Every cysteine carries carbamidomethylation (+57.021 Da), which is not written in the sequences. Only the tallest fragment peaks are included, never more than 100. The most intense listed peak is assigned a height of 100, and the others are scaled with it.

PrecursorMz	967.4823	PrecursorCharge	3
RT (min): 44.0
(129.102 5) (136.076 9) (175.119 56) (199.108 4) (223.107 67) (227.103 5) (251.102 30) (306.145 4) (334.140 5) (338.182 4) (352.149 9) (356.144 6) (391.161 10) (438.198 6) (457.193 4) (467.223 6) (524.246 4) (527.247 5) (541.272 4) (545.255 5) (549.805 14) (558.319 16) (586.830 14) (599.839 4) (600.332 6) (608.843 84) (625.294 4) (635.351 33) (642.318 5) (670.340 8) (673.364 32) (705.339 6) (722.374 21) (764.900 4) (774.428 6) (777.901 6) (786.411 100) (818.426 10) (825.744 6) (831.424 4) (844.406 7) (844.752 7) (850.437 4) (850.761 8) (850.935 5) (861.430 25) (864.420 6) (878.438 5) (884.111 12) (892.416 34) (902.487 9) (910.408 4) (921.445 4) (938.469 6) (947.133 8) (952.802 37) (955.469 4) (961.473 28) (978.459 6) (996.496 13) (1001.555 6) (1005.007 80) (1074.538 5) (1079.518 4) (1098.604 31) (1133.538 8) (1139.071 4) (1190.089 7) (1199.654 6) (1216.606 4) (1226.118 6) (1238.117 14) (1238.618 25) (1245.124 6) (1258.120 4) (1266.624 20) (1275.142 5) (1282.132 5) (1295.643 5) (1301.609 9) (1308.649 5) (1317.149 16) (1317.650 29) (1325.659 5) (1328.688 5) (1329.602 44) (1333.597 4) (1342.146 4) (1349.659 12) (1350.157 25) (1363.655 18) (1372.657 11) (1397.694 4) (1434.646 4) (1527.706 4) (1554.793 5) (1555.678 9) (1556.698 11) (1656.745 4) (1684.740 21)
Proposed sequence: SYTGPTERPPNEPEETPVQRPSLYR, 90%
Molecular formula: C126H194N36O43; Calculated monoisotopic mass: 2899.4100 Da; Taxon: Homo sapiens; Order not fixed by the main ion series: G4-R8, P9-N11, P13-E14, P17-R20, P21-L23
Ion assignments: imm. Y = 136.076; y1 = 175.119; internal-PT = 199.108; a2 = 223.107; internal-EP = 227.103; b2 = 251.102; b3-H2O = 334.140; y2 = 338.182; b3 = 352.149; internal-EPE = 356.144; b4-H2O = 391.161; b8-NH3(2+) = 438.198; internal-PEET = 457.193; y9-NH3(2+) = 549.805; y9(2+) = 558.319; y10-H2O(2+) = 599.839; y10-NH3(2+) = 600.332; y10(2+) = 608.843; y5 = 635.351; y11(2+) = 673.364; y6-NH3 = 774.428; y13-NH3(2+) = 777.901; y13(2+) = 786.411; y14(2+) = 850.935; a8 = 864.420; y23(3+) = 884.111; b8 = 892.416; y7-NH3 = 902.487; y24(3+) = 938.469; parent-H2O(3+) = 961.473; y17-NH3(2+) = 996.496; y8-NH3 = 1001.555; y17(2+) = 1005.007; y18-NH3(2+) = 1074.538; y9-NH3 = 1098.604; b20(2+) = 1133.538; y19-NH3(2+) = 1139.071; y10-NH3 = 1199.654; y21-NH3(2+) = 1238.117; y21-NH3(2+) isotope = 1238.618; y22-NH3(2+) = 1266.624; y22(2+) = 1275.142; b23(2+) = 1282.132; a12 = 1301.609; y23-NH3(2+) = 1317.149; y23-NH3(2+) isotope = 1317.650; y23(2+) = 1325.659; y11-NH3 = 1328.688; b12 = 1329.602; b24(2+) = 1363.655; y13-NH3 = 1554.793; a15 = 1656.745; b15 = 1684.740

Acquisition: The sample material stems from Homo sapiens. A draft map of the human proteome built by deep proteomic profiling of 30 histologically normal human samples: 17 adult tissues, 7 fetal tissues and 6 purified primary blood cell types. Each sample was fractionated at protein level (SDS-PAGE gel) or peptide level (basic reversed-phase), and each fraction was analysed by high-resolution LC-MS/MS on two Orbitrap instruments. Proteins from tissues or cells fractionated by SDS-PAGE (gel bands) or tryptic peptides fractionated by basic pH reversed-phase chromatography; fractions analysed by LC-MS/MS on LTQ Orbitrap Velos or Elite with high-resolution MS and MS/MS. The sample: clinical group: histologically normal; time: fetal; material: liver; extract: basic reversed-phase peptide fractionation; method: basic reversed-phase fractionation, LTQ Orbitrap Elite; fraction: 33. Fragmentation type: HCD.